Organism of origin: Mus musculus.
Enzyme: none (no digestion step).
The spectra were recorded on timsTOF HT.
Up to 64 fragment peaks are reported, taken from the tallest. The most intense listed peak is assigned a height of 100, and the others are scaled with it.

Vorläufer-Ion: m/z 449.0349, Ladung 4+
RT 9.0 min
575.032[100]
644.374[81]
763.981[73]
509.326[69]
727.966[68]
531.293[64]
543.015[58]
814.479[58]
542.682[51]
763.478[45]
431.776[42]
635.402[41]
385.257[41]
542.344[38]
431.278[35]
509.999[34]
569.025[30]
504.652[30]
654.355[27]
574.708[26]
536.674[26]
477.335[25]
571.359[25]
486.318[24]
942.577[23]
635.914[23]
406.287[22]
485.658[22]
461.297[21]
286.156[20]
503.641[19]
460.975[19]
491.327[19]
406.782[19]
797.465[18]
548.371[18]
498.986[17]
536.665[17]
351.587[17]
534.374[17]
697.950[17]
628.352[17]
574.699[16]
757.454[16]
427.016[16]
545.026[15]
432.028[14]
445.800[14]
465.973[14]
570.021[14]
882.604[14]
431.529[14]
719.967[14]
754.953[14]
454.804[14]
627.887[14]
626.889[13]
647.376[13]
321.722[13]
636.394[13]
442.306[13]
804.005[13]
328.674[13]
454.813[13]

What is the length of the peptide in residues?
Length: 17 residues.

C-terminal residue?
N, that is, asparagine.

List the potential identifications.
APVAGKKAKKGILERLN - very strong

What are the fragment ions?
385.257 AGKK internal; 431.278 y16(4+); 431.529 y16(4+) iso1; 509.326 y14(3+); 531.293 y4; 542.344 y15(3+); 542.682 y15(3+) iso1; 543.015 y15(3+) iso2; 571.359 y10(2+); 574.699 y16(3+); 626.889 y11-NH3(2+); 635.402 y11(2+); 644.374 y5; 727.966 y13(2+); 757.454 y6; 763.478 y14(2+); 763.981 y14(2+) iso1; 797.465 y7-NH3; 804.005 y15-H2O(2+); 814.479 y7; 942.577 y8